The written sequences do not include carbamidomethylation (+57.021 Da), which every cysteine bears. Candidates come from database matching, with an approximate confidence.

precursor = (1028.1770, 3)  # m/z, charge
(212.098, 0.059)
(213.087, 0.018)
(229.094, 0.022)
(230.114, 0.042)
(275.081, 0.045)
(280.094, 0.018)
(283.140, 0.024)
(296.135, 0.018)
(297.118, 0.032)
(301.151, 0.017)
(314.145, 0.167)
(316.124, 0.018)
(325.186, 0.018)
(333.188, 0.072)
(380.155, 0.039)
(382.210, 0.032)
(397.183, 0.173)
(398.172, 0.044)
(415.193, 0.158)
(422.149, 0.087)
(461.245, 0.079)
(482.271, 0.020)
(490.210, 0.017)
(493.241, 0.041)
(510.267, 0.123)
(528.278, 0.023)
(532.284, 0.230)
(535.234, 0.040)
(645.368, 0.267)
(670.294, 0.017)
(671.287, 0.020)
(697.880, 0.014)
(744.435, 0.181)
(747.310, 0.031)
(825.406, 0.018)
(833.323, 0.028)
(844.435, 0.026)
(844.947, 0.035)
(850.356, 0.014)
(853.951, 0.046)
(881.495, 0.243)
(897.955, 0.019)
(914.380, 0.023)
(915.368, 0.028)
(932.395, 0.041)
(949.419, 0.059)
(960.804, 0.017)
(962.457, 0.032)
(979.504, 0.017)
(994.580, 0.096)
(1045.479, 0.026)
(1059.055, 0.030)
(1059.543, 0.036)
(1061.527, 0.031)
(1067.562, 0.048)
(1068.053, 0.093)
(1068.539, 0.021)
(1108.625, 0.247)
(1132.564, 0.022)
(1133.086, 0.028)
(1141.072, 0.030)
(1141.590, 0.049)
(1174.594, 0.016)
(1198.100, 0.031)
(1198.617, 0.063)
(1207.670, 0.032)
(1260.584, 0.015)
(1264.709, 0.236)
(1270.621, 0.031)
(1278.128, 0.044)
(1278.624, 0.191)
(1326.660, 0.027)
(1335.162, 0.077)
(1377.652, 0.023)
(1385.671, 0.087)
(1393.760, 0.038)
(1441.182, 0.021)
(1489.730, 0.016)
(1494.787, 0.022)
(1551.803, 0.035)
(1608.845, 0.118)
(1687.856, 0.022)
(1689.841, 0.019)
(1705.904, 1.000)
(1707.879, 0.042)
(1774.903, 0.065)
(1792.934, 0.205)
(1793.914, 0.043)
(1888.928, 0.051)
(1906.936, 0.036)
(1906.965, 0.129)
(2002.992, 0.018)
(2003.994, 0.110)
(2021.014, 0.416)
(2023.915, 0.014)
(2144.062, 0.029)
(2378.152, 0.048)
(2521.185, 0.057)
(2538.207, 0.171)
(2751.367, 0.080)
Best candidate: NAQTICNFINNSPGGTEGVNLHVIAQGTR (confidence 0.99)
Modified residues: only the fixed ones | Calculated mass: 3081.5050 Da | Explained intensity: 75% | Backbone bonds with an ion: 23 of 28 | Measured neutral mass: 3081.509 Da
Annotated peaks: 229.094 internal-NN, 230.114 internal-QT, 275.081 internal-CN, 283.140 internal-AQT-H2O, 296.135 b3-H2O, 297.118 b3-NH3, 301.151 internal-AQT, 314.145 b3, 316.124 internal-NNS, 333.188 y3, 397.183 b4-H2O, 398.172 b4-NH3, 415.193 b4, 422.149 internal-CNF, 461.245 y4, 510.267 b5-H2O, 528.278 b5, 532.284 y5, 535.234 internal-ICNF, 645.368 y6, 670.294 b6-H2O, 671.287 b6-NH3, 744.435 y7, 844.947 y17-NH3²⁺, 881.495 y8, 932.395 b8-NH3, 949.419 b8, 994.580 y9, 1045.479 b9-NH3, 1067.562 y21²⁺, 1108.625 y10, 1132.564 y22-NH3²⁺, 1141.072 y22²⁺, 1198.100 y23²⁺, 1264.709 y12, 1278.128 y24²⁺, 1393.760 y13, 1494.787 y14, 1551.803 y15, 1608.845 y16, 1705.904 y17, 1774.903 y18-H2O, 1792.934 y18, 1906.965 y19, 2002.992 y20-H2O, 2003.994 y20-NH3, 2021.014 y20, 2538.207 y24-NH3, 2751.367 y26-H2O

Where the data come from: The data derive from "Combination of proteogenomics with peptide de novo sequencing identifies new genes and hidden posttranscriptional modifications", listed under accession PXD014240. Organism(s): Sordaria macrospora. Sample conditions: strain: R19027 (wild type); genotype: wild type; genome: PRJNA391581; material: mycelium; time: 7 days; medium: BMM liquid medium; method: trypsin digestion, pH 8. Digest: trypsin.